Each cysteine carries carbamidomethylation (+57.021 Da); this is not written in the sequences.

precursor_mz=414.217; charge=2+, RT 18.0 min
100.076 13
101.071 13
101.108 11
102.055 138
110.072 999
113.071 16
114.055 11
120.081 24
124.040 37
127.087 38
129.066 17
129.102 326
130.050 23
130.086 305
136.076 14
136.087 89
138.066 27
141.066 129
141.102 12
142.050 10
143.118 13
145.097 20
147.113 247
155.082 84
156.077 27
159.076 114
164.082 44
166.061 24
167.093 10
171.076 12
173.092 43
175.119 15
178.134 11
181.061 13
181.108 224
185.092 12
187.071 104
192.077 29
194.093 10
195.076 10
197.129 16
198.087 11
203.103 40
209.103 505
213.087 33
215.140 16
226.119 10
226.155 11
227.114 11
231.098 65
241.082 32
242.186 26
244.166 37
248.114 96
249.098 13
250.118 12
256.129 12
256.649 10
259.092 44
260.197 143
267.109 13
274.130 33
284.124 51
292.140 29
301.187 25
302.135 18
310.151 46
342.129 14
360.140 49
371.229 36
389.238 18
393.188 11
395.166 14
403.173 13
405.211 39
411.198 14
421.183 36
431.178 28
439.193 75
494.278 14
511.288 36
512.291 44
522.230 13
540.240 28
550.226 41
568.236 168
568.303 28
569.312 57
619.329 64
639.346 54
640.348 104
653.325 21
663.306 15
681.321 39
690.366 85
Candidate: HATEELK
Est. probability: 0.99
Mods: none; Theoretical neutral mass: 826.4185 Da; Neutral mass: 826.419 Da
Ion assignments:
imm K 101.108
imm E 102.055
imm H 110.072
y1-18 129.102
y1-17 130.086
internal-AT-28 145.097
y1 147.113
internal-AT-18 155.082
internal-AT 173.092
a2 181.108
internal-TE-28 203.103
b2 209.103
internal-TE-18 213.087
internal-TE 231.098
internal-EE-18 241.082
y2-18 242.186
internal-EE 259.092
y2 260.197
internal-ATE-18 284.124
b3-18 292.140
internal-ATE 302.135
b3 310.151
internal-TEE-18 342.129
internal-TEE 360.140
y3-18 371.229
y3 389.238
precursor-18^2 405.211
a4 411.198
b4-18 421.183
internal-ATEE 431.178
b4 439.193
a5 540.240
b5-18 550.226
b5 568.236
y5 619.329
a6 653.325
b6-18 663.306
b6 681.321
y6 690.366

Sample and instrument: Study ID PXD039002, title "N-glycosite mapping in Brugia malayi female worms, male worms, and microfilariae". Taxon: Brugia malayi. Recorded for this sample: material: microfilariae; time: microfilariae; treatment: PNGase F deglycosylation in 18O water; extract: total tryptic peptides (no enrichment). Proteins were digested with trypsin. The mass spectrometer used was Q Exactive, with HCD as the fragmentation method.